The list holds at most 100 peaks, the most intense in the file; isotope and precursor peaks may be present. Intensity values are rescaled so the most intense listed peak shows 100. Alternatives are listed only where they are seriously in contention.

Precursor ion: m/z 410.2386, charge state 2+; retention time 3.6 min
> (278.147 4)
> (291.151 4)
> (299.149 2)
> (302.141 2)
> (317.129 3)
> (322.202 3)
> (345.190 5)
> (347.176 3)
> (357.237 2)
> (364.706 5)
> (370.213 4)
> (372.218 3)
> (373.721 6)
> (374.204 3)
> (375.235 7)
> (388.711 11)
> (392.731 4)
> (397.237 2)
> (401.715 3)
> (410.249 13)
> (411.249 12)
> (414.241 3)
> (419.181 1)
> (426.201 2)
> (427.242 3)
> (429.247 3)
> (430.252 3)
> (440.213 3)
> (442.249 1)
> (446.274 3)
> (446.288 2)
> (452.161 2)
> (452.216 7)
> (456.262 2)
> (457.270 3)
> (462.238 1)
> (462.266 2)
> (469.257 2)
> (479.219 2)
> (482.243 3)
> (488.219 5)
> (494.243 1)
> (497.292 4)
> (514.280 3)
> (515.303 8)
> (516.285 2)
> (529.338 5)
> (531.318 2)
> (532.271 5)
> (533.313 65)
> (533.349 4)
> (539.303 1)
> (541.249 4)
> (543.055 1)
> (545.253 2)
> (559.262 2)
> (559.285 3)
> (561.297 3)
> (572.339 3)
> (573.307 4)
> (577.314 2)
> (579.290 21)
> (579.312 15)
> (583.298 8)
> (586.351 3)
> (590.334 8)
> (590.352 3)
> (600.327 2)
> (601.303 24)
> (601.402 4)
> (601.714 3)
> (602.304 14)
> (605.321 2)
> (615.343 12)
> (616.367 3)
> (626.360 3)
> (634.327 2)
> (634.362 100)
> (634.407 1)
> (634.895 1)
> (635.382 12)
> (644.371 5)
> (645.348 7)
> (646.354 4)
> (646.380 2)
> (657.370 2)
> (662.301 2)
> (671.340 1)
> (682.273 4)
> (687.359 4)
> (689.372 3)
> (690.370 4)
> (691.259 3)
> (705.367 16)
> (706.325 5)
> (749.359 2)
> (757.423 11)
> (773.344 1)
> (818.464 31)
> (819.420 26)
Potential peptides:
1. K(+57.02)TSASIR (prob. 70%)
2. (+57.02)-KTSASIR (prob. 20%)
The fragments leave the site open.
Neutral mass: 818.463 Da
Marked peaks, taking the likeliest candidate: b3 (374.204); y3 (375.235); y4-NH3 (429.247); y4 (446.274); y5-H2O (515.303); y5-NH3 (516.285); b5 (532.271); y5 (533.313); y6 (634.362); b6 (645.348); b6 isotope (646.354)

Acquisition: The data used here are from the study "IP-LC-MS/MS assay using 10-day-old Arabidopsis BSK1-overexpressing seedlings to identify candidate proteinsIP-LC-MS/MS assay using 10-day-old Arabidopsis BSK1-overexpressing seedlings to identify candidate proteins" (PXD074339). The sample under study is from Arabidopsis thaliana. Experimental condition: material: seedlings; time: 10 days; extract: anti-GFP immunoprecipitation. Digestion of the proteins employed trypsin. Measured on timsTOF Pro (CID).